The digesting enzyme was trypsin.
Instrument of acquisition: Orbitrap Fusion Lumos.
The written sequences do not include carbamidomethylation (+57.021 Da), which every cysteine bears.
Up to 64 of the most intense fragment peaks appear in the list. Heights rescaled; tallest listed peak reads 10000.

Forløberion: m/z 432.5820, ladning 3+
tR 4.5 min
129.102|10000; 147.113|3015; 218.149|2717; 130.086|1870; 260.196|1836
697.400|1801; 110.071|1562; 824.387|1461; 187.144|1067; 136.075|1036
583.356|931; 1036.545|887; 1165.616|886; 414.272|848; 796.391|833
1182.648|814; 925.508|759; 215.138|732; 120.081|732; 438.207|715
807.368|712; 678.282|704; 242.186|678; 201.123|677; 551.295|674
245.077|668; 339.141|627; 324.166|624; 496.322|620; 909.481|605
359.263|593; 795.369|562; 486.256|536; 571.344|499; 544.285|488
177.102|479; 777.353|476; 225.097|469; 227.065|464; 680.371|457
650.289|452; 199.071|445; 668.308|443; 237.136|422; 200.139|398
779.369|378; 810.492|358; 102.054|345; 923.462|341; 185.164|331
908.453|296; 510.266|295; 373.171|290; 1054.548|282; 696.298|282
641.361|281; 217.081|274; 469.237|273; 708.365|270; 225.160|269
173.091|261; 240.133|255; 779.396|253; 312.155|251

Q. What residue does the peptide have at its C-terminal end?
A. Lysine, written K.

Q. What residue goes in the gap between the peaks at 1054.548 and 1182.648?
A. The gap equals 128.100 and corresponds to lysine (K), which has a residue mass of 128.095.

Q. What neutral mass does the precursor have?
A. Multiplying (m/z − 1.00728) by 3 gives a neutral mass of 1294.724 Da.

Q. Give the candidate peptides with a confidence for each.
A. LKEDINSHVIK
Confidence: 0.99

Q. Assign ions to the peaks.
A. y(1)+ 147.11; y(2)+ 260.20; y(3)+ 359.26; y(4)+ 496.32; y(5)+ 583.36; y(6)+ 697.40; y(7)+ 810.49; y(8)+ 925.51; y(9)+ 1054.55; y(10)+ 1182.65; b(2)+ 242.19; b(4)+ 486.26; b(8)++ 469.24; b(9)+ 1036.55; y(1)-H2O+ 129.10; y(1)-NH3+ 130.09; y(6)-NH3+ 680.37; y(10)-NH3+ 1165.62; b(2)-NH3+ 225.16; b(9)-NH3++ 510.27; int. SHV 324.17; int. NSH 339.14; int. KED 373.17; int. NSHV 438.21; imm(E) 102.05; imm(H) 110.07

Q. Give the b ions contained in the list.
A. b2, b4, b8 and b9.

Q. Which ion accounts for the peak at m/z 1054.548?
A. The ion observed at m/z 1054.548 is y(9)+. It represents the last 9 residues (EDINSHVIK), charge 1+.